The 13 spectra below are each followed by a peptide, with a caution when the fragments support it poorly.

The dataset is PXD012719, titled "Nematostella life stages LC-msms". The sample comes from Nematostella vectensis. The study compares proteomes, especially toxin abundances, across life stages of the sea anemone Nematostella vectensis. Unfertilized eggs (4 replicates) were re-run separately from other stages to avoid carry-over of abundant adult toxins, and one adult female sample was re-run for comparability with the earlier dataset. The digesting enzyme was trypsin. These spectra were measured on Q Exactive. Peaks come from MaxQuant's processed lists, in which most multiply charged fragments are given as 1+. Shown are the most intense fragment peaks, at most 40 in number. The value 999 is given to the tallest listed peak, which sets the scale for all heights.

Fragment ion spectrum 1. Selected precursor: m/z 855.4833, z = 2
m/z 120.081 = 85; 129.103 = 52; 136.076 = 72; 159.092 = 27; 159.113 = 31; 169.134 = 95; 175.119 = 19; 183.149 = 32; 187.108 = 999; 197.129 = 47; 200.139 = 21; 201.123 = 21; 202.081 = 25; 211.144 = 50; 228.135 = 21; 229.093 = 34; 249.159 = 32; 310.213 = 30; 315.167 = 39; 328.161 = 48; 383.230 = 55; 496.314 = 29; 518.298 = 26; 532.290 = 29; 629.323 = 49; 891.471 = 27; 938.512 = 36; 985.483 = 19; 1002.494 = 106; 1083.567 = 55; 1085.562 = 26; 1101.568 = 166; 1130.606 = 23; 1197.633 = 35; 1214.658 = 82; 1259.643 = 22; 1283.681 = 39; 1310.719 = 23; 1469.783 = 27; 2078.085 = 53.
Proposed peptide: YIAGLAGNNQVILPVPA
Confidence: 0.90
Calculated monoisotopic mass: 1708.9512 Da
Fragment assignments:
y2	187.108
y4	383.230
y5	496.314
b5	518.298
b10	1002.494
b11	1101.568
b12	1214.658
b10-NH3	985.483
b11-H2O	1083.567
b12-NH3	1197.633
b13-NH3	1310.719
a2	249.159
int PV-CO	169.134
int LP-CO	183.149
int PV	197.129
int QV-CO	200.139
int LP	211.144
int QV	228.135
int NN	229.093
int LPV	310.213
Imm-Y	136.076

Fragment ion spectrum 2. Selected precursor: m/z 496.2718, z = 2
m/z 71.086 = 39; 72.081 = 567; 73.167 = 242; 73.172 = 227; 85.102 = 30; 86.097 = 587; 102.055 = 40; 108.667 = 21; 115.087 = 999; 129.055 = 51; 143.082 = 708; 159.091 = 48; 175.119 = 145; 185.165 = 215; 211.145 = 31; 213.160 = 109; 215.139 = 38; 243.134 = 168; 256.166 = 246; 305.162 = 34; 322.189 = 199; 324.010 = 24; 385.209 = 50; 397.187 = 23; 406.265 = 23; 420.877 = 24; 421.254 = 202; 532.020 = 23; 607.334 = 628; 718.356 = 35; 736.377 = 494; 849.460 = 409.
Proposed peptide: [Carbamyl]-VLEWVFR
Confidence: 0.85
Other candidates: other [0.15]
Calculated monoisotopic mass: 990.5287 Da | Protein match: phosphoenolpyruvate carboxykinase (GTP) (NEMVEDRAFT_v1g166166, A7S416)
Fragment assignments:
y1	175.119
y2	322.189
y3	421.254
y4	607.334
y5	736.377
y6	849.460
b1	143.082
b2	256.166
b3	385.209
y2-NH3	305.162
a1	115.087
int LE-CO	215.139
int LE	243.134
Imm-V	72.081
Imm-L/I	86.097
Imm-E	102.055
Imm-W	159.091

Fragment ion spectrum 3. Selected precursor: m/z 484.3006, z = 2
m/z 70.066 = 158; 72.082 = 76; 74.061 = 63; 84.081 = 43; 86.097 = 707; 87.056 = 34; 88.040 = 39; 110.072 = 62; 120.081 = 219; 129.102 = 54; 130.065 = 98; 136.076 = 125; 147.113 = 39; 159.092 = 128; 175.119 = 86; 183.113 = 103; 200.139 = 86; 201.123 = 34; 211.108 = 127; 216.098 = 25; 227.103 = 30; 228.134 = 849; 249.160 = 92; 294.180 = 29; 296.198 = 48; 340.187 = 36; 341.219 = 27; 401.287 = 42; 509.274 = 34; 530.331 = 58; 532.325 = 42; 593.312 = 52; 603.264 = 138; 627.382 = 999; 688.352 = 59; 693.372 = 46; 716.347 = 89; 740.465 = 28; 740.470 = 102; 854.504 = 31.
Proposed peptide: LNIPEIIR
Confidence: 0.99
Calculated monoisotopic mass: 966.5862 Da
Fragment assignments:
y1	175.119
y3	401.287
y4	530.331
y5	627.382
y6	740.465
y7	854.504
b2	228.134
b3	341.219
b2-NH3	211.108
a2	200.139
int PE	227.103
int IPE	340.187
Imm-P	70.066
Imm-L/I	86.097
Imm-N	87.056

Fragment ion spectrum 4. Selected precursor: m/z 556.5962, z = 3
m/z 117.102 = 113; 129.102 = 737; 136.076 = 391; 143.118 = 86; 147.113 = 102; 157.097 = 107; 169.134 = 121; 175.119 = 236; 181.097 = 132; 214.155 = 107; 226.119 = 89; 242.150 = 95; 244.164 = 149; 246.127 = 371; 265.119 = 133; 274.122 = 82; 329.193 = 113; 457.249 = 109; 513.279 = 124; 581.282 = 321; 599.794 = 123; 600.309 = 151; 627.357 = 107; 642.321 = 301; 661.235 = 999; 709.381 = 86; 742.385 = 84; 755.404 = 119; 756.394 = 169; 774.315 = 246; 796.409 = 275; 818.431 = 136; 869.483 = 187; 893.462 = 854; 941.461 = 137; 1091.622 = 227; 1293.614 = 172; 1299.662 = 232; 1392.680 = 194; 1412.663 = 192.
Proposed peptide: C[Carbamidomethyl]DRNDIPSKGWYR isolated at M+1
Confidence: 0.99
Calculated monoisotopic mass: 1665.7682 Da | Protein match: UMOD/GP2/OIT3-like D8C domain-containing protein (NEMVEDRAFT_v1g242253, A7S1S9)
Fragment assignments:
y1	175.119
y4	581.282
y5	709.381
y6	796.409
y7	893.462
b5	661.235
b6	774.315
Imm-Y	136.076

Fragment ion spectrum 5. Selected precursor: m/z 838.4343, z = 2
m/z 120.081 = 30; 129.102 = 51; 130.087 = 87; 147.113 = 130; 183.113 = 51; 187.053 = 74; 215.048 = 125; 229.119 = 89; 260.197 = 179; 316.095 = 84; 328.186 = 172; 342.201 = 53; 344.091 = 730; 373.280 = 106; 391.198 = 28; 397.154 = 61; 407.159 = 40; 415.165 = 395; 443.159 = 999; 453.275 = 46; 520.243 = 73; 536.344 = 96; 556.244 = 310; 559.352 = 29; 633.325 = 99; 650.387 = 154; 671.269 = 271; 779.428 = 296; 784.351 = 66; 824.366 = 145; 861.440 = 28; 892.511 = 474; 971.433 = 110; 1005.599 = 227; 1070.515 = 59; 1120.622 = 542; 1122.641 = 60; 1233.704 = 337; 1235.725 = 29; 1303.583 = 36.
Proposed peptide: C[Pyro-carbamidomethyl]AEVLDILENYLLK
Confidence: 0.75
Other candidates: other [0.25]
Fragment assignments:
y1	147.113
y2	260.197
y3	373.280
y4	536.344
y5	650.387
y6	779.428
y7	892.511
y8	1005.599
y9	1120.622
y10	1233.704
b2	215.048
b3	344.091
b4	443.159
b5	556.244
b6	671.269
b7	784.351
b11	1303.583
y1-H2O	129.102
y1-NH3	130.087
a2	187.053
a3	316.095
a4	415.165
int EV	229.119
int VLD	328.186
int EVL	342.201
int NYL	391.198
int LENY	520.243

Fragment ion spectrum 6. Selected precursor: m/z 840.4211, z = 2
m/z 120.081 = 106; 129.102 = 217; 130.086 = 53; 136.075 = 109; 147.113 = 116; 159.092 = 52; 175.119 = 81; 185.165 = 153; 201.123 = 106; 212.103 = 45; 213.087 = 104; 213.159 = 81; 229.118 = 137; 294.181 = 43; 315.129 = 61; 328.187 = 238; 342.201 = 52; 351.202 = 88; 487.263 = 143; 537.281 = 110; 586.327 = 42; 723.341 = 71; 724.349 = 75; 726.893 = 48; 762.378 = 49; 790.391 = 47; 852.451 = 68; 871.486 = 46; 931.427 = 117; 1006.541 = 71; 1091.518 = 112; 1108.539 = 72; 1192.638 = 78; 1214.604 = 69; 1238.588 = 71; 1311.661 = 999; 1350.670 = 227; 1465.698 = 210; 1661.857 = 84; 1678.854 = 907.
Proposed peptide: VLDLEQEKGEWGFK isolated at M+2
Confidence: 0.75
Other candidates: VLDLEQ[Deamidated]EKGEWGFK isolated at M+1 [0.10]
The 1 Da shift has two readings: isotope or deamidation.
Protein match: COP9 signalosome complex subunit 2 (NEMVEDRAFT_v1g160233, A7RLS7)
Fragment assignments for the leading candidate:
y1	147.113
y2	294.181
y3	351.202
y4	537.281
y6	723.341
y9	1108.539
y11	1350.670
y12	1465.698
b2	213.159
b3	328.187
y1-H2O	129.102
y1-NH3	130.086
y9-NH3	1091.518
y12-H2O^2	724.349
a2	185.165
int LDL	342.201
Imm-F	120.081
Imm-W	159.092

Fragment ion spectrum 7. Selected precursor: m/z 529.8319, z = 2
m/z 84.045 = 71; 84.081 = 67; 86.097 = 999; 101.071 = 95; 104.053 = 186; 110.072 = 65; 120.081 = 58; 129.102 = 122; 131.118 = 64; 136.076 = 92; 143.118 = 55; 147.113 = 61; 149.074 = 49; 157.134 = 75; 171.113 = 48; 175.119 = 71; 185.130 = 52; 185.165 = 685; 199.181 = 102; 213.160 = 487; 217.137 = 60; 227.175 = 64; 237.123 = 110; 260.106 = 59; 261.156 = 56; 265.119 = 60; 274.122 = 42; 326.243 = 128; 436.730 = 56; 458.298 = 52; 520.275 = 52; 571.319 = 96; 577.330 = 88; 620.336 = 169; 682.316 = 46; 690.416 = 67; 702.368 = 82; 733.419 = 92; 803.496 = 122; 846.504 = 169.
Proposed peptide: LVLLSTK[Carbamyl]NK
Confidence: 0.90
Calculated monoisotopic mass: 1057.6495 Da | Protein match: Vitellogenin (NEMVEDRAFT_v1g205229, A7S177)
Fragment assignments:
y1	147.113
y2	261.156
y5	620.336
y6	733.419
y7	846.504
b2	213.160
b3	326.243
y1-H2O	129.102
a2	185.165
int LL-CO	199.181
int LL	227.175
Imm-K-NH3	84.081
Imm-L/I	86.097

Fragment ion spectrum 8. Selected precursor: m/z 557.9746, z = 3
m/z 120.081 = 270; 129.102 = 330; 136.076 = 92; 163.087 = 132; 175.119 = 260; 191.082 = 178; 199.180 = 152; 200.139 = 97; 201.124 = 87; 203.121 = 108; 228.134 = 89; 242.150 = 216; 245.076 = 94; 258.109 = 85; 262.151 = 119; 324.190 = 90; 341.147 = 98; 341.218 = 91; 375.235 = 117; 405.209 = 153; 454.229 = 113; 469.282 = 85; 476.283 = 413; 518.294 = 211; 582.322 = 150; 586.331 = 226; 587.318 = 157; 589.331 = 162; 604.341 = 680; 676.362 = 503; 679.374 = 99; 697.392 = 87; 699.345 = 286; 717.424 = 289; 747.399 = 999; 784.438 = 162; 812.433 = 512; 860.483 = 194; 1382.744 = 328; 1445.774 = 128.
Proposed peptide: QVLQLDEQIQTLSR isolated at M+1
Confidence: 0.99
Calculated monoisotopic mass: 1669.8999 Da | Protein match: glutamine--fructose-6-phosphate transaminase (isomerizing) (NEMVEDRAFT_v1g175439, A7SXV0)
Fragment assignments:
y1	175.119
y2	262.151
y3	375.235
y4	476.283
y5	604.341
y6	717.424
b2	228.134
b3	341.218
b6	697.392
y5-H2O	586.331
y5-NH3	587.318
b3-NH3	324.190
b6-H2O	679.374
a2	200.139

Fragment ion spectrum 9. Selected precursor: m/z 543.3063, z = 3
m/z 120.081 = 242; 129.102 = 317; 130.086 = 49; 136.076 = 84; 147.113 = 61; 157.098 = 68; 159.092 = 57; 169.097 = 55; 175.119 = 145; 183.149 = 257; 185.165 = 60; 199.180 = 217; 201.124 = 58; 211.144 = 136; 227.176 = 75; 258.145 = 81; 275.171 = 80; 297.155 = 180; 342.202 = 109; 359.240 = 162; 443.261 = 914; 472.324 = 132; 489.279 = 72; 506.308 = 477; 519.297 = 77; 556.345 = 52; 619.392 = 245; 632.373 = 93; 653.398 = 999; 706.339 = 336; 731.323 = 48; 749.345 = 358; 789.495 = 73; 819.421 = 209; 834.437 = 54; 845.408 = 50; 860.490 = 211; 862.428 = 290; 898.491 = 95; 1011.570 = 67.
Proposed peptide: [Carbamyl]-LFSDKDLIPLPAQK
Confidence: 0.90
Calculated monoisotopic mass: 1626.8981 Da
Fragment assignments:
y1	147.113
y2	275.171
y4	443.261
y5	556.345
y6	653.398
b1	157.098
b6	749.345
b7	862.428
y1-NH3	130.086
y2-NH3	258.145
b7-NH3	845.408
a1	129.102
a7	834.437
int PA	169.097
int IP-CO	183.149
int LI-CO	199.180
int IP	211.144
int LI	227.176
int PAQ	297.155
int DLI	342.202
Imm-F	120.081

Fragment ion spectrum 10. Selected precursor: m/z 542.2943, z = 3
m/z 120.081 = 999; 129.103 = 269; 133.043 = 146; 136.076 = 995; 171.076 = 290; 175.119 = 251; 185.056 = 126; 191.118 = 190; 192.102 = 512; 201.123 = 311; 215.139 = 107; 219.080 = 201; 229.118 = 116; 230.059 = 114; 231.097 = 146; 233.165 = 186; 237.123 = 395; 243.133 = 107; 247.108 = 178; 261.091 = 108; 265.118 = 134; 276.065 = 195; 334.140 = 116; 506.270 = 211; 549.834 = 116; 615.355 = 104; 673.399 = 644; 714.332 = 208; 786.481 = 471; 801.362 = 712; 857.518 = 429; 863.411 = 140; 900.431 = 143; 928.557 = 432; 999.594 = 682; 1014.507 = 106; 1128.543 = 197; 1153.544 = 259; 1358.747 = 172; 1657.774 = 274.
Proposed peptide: YTEMVAAAIGALKER isolated at M+2
Confidence: 0.99
Calculated monoisotopic mass: 1621.8498 Da
Fragment assignments:
y1	175.119
y6	673.399
y7	786.481
y8	857.518
y9	928.557
y10	999.594
y11^2	549.834
y12^2	615.355
y13	1358.747
b2	265.118
b2-H2O	247.108
a2	237.123
int TE	231.097
int EM	261.091
Imm-Y	136.076

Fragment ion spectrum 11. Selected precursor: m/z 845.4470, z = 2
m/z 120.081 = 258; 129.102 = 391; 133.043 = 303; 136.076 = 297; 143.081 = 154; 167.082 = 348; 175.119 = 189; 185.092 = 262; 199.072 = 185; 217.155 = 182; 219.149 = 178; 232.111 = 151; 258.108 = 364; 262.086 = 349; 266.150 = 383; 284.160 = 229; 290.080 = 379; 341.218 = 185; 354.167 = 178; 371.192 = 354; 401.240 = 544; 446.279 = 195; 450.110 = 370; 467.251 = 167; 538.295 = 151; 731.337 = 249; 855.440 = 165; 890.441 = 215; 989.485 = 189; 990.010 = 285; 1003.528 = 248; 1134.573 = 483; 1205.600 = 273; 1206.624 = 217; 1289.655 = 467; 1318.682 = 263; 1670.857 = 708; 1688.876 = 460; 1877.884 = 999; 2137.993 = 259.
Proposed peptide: QELLAMLEEDELKK isolated at M+1
Confidence: 0.90
Calculated monoisotopic mass: 1687.8702 Da
Fragment assignments:
y7	890.441
y8	1003.528
y9	1134.573
y10	1205.600
y11	1318.682
b2	258.108
b3	371.192
y1-H2O	129.102
b3-NH3	354.167
b4-NH3	467.251
b5-NH3	538.295
precursor	1688.876

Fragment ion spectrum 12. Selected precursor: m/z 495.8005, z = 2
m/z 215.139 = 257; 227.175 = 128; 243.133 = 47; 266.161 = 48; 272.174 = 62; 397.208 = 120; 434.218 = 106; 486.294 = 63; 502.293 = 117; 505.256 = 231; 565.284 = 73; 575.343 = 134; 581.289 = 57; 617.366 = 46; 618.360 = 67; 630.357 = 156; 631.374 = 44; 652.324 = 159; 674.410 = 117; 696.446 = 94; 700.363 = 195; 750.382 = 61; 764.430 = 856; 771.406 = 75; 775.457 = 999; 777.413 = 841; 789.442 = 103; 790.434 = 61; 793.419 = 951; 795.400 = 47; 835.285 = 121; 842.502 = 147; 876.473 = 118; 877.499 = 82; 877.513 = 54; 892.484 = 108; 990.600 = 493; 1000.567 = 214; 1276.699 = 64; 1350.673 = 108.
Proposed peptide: TITVVESIK isolated at M+1
Confidence: 0.60
Other candidates: other [0.40]
Fragment assignments:
y5	575.343
y6	674.410
y7	775.457
b2	215.139
precursor-H2O^2	486.294

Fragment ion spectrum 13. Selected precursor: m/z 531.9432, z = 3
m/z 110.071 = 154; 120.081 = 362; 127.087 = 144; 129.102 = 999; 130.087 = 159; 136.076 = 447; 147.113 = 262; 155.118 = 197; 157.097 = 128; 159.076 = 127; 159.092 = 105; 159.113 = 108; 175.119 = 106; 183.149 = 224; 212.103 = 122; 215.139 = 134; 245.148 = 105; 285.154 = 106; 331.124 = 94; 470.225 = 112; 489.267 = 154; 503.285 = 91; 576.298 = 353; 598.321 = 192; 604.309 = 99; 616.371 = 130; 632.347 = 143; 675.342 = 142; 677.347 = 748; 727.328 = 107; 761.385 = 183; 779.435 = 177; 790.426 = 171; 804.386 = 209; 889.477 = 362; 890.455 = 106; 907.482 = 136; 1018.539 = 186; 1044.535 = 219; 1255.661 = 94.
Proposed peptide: [Carbamyl]-YKPTAAEITSENVK
Confidence: 0.75
Other candidates: other [0.25]
Fragment assignments:
y1	147.113
y4	489.267
y5	576.298
y6	677.347
y7	790.426
b5	604.309
b6	675.342
b7	804.386
y1-H2O	129.102
y1-NH3	130.087
int SEN	331.124
int PTAAE	470.225
Imm-Y	136.076